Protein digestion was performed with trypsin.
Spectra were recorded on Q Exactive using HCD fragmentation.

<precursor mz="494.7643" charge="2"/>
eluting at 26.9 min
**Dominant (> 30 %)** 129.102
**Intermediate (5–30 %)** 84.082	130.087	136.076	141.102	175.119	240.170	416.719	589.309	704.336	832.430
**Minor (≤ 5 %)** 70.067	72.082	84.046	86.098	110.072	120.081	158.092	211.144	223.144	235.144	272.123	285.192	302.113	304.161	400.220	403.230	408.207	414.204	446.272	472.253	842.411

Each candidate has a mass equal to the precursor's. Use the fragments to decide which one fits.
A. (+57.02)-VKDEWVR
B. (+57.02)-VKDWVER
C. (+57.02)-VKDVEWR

Option B.

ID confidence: 0.85
Peak identities: y1 175.12, y2 304.16, y3 403.23, y4 589.31, y5 704.34, y6 832.43, y6²⁺ 416.72, b2 285.19, b3 400.22, y1-NH3 158.09, y6-NH3²⁺ 408.21, a1 129.10, int. DW 302.11, Imm-V 72.08, Imm-E-H2O 84.05, Imm-K-NH3 84.08